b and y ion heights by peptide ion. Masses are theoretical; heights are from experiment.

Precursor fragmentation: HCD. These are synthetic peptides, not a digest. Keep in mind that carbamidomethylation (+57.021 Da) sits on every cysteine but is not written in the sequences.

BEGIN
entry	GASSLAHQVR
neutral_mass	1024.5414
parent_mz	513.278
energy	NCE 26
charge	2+
Peak m/z,height,assignment
449.249,100,y8^2
610.342,99,y5
539.305,78,y4
405.733,33,y7^2
402.246,27,y3
723.426,27,y6
810.458,21,y7
897.490,21,y8
175.119,15,y1
274.187,14,y2
362.217,14,y6^2
484.767,12,y9^2
129.066,11,b2
216.098,11,b3
624.310,11,b7
303.130,10,b4
416.214,10,b5
851.437,10,b9
752.369,9,b8
487.251,8,b6
305.675,6,y5^2
END

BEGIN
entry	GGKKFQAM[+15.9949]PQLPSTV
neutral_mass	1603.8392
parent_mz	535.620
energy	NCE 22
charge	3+
Peak m/z,height,assignment
601.821,100,b11^2
744.387,37,b14^2
693.864,36,b13^2
219.134,25,y2
403.219,23,y4
118.086,18,y1
545.279,11,b10^2
650.348,10,b12^2
432.723,4,b8^2
306.166,2,y3
864.440,2,b8
END

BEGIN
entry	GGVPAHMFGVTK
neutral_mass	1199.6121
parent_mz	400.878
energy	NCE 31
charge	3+
Peak m/z,height,assignment
410.213,100,y7^2
248.160,59,y2
682.359,54,y6
494.258,47,y9^2
147.113,43,y1
551.319,42,y5
404.250,31,y4
445.731,29,y8^2
819.418,27,y7
890.455,16,y8
214.119,12,b3
115.050,11,b2
347.229,10,y3
276.163,1,y5^2
543.792,1,y10^2
END